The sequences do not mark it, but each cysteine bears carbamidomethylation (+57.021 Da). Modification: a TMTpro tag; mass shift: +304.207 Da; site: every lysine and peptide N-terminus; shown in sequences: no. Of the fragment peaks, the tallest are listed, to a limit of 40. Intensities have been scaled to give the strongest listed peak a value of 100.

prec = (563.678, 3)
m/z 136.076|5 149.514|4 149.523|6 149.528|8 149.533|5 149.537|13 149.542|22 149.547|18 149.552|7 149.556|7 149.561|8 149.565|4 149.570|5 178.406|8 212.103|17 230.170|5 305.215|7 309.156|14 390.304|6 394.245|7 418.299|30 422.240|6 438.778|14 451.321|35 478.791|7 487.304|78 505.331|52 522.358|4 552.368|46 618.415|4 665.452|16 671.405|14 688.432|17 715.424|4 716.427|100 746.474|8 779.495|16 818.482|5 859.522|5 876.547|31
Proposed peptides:
1. LSPNPPNLTK, 0.99
Mods: only the fixed ones
Molecular formula: C64[13C]14H131N15[15N]4O21
Intensity explained: 74%
Bond coverage: 8 of 9
Species: Homo sapiens
Observed mass: 1688.012 Da
Residues whose order the peaks leave open: P3-N4
Peak labels: y(1)+ (451.32), y(2)+ (552.37), y(3)+ (665.45), y(4)+ (779.50), y(5)+ (876.55), y(5)++ (438.78), y(6)++ (487.30), b(1)+ (418.30), b(2)+ (505.33), b(4)+ (716.43), y(5)-NH3+ (859.52), y(6)-NH3++ (478.79), a(1)+ (390.30), a(4)+ (688.43), int PN (212.10), int PNP (309.16), int PPNL (422.24), intact tag (305.22)

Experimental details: The sample under study is from Homo sapiens. The sample: strain: HCT116; material: cell lysate; extract: soluble fraction after 48-58 °C heat gradient; multiplexed treatments: water control, O-acetyl-ADP-ribose, ADP-ribose, nicotinamide, NAD, AMP (1 mM each). The protease used was trypsin. Data were collected with HCD fragmentation on Orbitrap Fusion Lumos.